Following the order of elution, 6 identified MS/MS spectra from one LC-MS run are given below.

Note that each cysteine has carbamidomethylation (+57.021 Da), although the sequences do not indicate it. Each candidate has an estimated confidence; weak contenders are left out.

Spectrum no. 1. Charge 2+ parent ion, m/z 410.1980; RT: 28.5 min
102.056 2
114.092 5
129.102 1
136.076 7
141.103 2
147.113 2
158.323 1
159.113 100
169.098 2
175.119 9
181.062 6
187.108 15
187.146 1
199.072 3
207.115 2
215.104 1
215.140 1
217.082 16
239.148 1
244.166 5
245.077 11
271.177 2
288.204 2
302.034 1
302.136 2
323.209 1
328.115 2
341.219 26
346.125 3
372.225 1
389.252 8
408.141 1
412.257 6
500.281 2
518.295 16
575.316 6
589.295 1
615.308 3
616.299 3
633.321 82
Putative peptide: DEYAPPK
Chance of being right: 0.99
Labelled peaks:
m/z 341.219: y3+
m/z 217.082: a2+
m/z 245.077: b2+
m/z 136.076: Y immonium
m/z 412.257: y4+
m/z 575.316: y5+
m/z 244.166: y2+
m/z 102.056: E immonium
m/z 147.113: y1+
m/z 129.102: y1-H2O+
m/z 323.209: y3-H2O+
m/z 408.141: b3+

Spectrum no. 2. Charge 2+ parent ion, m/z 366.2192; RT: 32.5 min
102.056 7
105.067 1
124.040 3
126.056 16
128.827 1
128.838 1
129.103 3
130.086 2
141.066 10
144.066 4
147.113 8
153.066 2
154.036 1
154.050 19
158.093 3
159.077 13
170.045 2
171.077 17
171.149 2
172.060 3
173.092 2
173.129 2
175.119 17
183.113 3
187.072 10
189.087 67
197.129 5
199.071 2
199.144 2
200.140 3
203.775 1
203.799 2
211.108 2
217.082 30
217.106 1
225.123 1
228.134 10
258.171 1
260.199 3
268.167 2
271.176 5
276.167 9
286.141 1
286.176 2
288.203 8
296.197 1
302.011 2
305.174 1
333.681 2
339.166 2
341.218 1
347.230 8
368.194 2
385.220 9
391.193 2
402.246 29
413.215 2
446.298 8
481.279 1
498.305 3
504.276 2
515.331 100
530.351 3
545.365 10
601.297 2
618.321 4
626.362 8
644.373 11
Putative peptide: GEVVSIK
Chance of being right: 0.90
Labelled peaks:
m/z 159.077: a2+
m/z 545.365: y5+
m/z 187.072: b2+
m/z 347.230: y3+
m/z 446.298: y4+
m/z 147.113: y1+
m/z 102.056: E immonium
m/z 129.103: y1-H2O+
m/z 260.199: y2+
m/z 130.086: y1-NH3+
m/z 286.141: b3+

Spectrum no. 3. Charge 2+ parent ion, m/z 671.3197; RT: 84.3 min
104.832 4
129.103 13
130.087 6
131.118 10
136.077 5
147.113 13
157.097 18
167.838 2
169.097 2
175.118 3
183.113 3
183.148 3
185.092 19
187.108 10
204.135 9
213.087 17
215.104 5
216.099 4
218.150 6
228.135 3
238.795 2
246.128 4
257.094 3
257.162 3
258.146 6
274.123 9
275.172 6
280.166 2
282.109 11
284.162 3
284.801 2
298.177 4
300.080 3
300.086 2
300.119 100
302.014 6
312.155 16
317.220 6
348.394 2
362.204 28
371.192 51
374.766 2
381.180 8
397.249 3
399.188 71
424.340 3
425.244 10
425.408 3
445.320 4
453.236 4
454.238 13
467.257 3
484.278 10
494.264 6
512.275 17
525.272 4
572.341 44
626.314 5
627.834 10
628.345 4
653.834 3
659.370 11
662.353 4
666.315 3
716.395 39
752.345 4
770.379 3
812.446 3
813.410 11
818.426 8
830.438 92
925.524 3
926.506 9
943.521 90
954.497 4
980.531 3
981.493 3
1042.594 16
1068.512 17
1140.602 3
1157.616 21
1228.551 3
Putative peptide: ICSYCNNILGK
Chance of being right: 0.90
Labelled peaks:
m/z 1068.512: y9+
m/z 147.113: y1+
m/z 129.103: y1-H2O+
m/z 187.108: y2-NH3+
m/z 204.135: y2+
m/z 274.123: b2+
m/z 818.426: y7+
m/z 317.220: y3+
m/z 130.087: y1-NH3+
m/z 136.077: Y immonium
m/z 246.128: a2+
m/z 1228.551: y10+
m/z 981.493: y8+
Probably mixed in: SPDVINGSPISQK, charge 2, m/z 671.35; its peaks: b2+ 185.092, y2+ 275.172, b3+ 300.119, y3+ 362.204, b4+ 399.188, b5+ 512.275, y5+ 572.341, b6+ 626.314, y7+ 716.395, y8+ 830.438, y9+ 943.521, y10+ 1042.594, y11+ 1157.616

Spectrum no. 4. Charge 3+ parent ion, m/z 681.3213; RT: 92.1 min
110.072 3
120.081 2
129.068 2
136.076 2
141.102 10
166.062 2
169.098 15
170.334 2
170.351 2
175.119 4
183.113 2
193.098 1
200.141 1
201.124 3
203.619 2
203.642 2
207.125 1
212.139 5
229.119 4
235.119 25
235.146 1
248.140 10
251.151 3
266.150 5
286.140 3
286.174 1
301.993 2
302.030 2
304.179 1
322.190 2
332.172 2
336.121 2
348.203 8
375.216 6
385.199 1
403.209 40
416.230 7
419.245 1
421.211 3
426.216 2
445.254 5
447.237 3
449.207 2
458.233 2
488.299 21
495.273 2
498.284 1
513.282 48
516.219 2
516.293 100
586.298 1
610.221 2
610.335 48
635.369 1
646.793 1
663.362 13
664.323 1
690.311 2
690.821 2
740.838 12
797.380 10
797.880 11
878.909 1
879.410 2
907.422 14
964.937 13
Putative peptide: IDGYITSYREEEQPADR
Chance of being right: 0.90
Labelled peaks:
m/z 907.422: y15++
m/z 964.937: y16++
m/z 740.838: y12++
m/z 797.880: y13++ isotope
m/z 797.380: y13++
m/z 175.119: y1+
m/z 229.119: b2+
m/z 201.124: a2+
m/z 286.140: b3+
m/z 421.211: a4+
m/z 136.076: Y immonium
m/z 690.311: y11++
m/z 879.410: y14++ isotope
m/z 458.233: y4+
m/z 449.207: b4+
m/z 878.909: y14++
m/z 664.323: b11++
m/z 586.298: y5+
m/z 646.793: y10++

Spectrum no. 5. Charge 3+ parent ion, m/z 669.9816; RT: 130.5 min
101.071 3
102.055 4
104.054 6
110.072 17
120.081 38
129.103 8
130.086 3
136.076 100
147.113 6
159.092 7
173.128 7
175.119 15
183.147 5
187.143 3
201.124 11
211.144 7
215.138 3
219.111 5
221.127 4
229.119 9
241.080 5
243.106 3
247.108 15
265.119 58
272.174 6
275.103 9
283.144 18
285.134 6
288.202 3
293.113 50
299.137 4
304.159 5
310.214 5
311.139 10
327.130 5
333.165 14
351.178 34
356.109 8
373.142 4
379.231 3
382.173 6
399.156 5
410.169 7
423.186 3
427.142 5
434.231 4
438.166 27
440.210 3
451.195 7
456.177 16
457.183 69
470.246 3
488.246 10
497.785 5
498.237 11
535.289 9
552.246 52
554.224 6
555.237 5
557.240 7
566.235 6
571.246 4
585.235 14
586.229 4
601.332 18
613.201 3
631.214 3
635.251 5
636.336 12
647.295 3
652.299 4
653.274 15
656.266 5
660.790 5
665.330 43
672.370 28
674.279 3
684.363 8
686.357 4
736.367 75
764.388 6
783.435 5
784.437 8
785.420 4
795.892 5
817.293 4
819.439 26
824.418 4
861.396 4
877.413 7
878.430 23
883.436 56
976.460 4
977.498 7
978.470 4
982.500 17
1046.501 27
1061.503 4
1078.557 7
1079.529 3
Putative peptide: EEDAGEWITVNQTTTASR
Chance of being right: 0.90
Labelled peaks:
m/z 878.430: y8+
m/z 175.119: y1+
m/z 636.336: y6+
m/z 535.289: y5+
m/z 356.109: b3-H2O+
m/z 1078.557: y10+
m/z 977.498: y9+
m/z 159.092: W immonium
m/z 764.388: y7+
m/z 427.142: b4-H2O+
m/z 241.080: b2-H2O+
m/z 817.293: b7+
m/z 102.055: a1+
m/z 434.231: y4+
m/z 1061.503: y10-NH3+
m/z 861.396: y8-NH3+
m/z 631.214: b6+
m/z 613.201: b6-H2O+
m/z 101.071: Q immonium
Probably mixed in: EYYFAITM(+15.99)ER, charge 2, m/z 669.80; its peaks: b2+ 293.113, y2+ 304.159, y3+ 451.195, b3+ 456.177, y4+ 552.246, y5+ 665.330, b5+ 674.279, y6+ 736.367, y7+ 883.436, y8+ 1046.501

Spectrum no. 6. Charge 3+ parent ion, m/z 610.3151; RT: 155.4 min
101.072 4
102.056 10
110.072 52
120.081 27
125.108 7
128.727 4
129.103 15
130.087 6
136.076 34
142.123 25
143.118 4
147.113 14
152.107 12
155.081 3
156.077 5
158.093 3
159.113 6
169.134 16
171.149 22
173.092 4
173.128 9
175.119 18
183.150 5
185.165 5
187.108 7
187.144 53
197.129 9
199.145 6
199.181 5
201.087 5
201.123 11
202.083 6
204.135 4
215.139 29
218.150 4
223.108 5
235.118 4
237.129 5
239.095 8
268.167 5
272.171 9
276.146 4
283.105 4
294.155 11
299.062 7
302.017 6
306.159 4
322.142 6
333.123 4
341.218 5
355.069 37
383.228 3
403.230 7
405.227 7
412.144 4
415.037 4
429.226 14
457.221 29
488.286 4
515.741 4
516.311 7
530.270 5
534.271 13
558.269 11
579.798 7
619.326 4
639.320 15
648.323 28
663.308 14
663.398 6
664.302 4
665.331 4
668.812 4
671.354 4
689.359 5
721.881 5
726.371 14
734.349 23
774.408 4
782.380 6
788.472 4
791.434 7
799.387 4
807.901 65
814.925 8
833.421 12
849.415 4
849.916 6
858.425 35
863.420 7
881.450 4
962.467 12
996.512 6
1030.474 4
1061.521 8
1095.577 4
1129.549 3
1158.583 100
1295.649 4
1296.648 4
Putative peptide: LTYGVHPVEVAEEVMR
Chance of being right: 0.99
Labelled peaks:
m/z 1158.583: y10+
m/z 807.901: y14++
m/z 187.144: a2+
m/z 110.072: H immonium
m/z 858.425: y15++
m/z 136.076: Y immonium
m/z 457.221: internal YGVH
m/z 215.139: b2+
m/z 734.349: y6+
m/z 175.119: y1+
m/z 639.320: b12-H2O++
m/z 663.308: y5+
m/z 726.371: y13++
m/z 534.271: y4+
m/z 962.467: y8+
m/z 833.421: y7+
m/z 294.155: internal GVH
m/z 102.056: E immonium
m/z 197.129: b2-H2O+
m/z 1061.521: y9+
m/z 405.227: y3+
m/z 579.798: y10++
m/z 322.142: internal TYG
m/z 996.512: b9+
m/z 849.916: y15-NH3++
m/z 201.087: internal AE
m/z 1296.648: b12+ isotope
m/z 849.415: y15-H2O++
m/z 235.118: internal HP
m/z 799.387: y14-NH3++
m/z 1295.649: b12+
m/z 306.159: y2+
m/z 173.092: internal AE-CO
m/z 1095.577: b10+
m/z 671.354: b6+
m/z 158.093: y1-NH3+

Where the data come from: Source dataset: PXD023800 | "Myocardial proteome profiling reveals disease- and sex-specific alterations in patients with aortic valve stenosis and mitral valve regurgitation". The sample was taken from Homo sapiens. Left ventricular myocardial biopsies from patients with aortic valve stenosis, mitral valve regurgitation and healthy donor hearts were profiled by label-free proteomics to find disease- and sex-specific protein changes. Individual samples were measured on an Orbitrap Fusion, and a pooled reference peptide mix from all groups was measured on a Q Exactive HF-X. Experimental condition: run type: pooled QC; method: Q Exactive HF-X, label-free data-dependent acquisition, unfractionated. enzyme=trypsin. Fragment ions were generated by HCD.